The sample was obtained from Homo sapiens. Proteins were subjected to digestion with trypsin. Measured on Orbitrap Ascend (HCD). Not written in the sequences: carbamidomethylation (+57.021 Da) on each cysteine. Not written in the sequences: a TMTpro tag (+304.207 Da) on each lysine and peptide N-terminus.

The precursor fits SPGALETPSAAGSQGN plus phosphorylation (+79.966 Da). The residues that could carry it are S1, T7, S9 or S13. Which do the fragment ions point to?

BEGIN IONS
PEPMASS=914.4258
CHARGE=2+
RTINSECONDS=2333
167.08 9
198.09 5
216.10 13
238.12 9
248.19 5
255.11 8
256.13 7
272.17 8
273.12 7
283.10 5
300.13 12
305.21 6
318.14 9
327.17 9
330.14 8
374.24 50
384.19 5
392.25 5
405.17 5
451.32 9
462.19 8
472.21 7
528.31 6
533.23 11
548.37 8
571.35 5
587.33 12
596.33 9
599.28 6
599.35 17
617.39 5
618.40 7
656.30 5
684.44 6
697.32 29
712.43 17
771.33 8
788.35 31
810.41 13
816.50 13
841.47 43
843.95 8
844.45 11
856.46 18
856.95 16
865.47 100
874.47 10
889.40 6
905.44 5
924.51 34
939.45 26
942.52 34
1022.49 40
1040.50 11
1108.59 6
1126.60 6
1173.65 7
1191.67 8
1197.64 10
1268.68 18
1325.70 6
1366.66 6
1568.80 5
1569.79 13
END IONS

Site = S1; peptide = S[Phospho]PGALETPSAAGSQGN. Ion(s) b4 at 697.32, b5 at 810.41 and b6 at 939.45: match for S1, no match for T7. Placement on S1 fits b4 at 697.32, y9 at 788.35 and b6 at 939.45; placement on S9 does not. Evidence: b4 at 697.32, y9 at 788.35 and b6 at 939.45. Fits S1. Does not fit S13.

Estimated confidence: firm
Ion assignments: int SQ-H2O (198.09), int SQ (216.10), int PSA-H2O (238.12), int GSQ-H2O (255.11), int PSA (256.13), int GSQ (273.12), y3-H2O (300.13), cleaved tag (305.21), y3 (318.14), int PSAA (327.17), int GSQG (330.14), int PSAAG (384.19), y4 (405.17), y5 (462.19), b1 (472.21), b3-H3PO4 (528.31), y6 (533.23), b4-H3PO4 (599.35), b4 (697.32), b5-H3PO4 (712.43), y9-NH3 (771.33), y9 (788.35), b5 (810.41), b6-H3PO4 (841.47), y10 (889.40), b6 (939.45), b7-H3PO4 (942.52), b7-H2O (1022.49), b7 (1040.50), b9-H3PO4 (1126.60), b10-H3PO4 (1197.64), b11-H3PO4 (1268.68), b12-H3PO4 (1325.70), b11 (1366.66)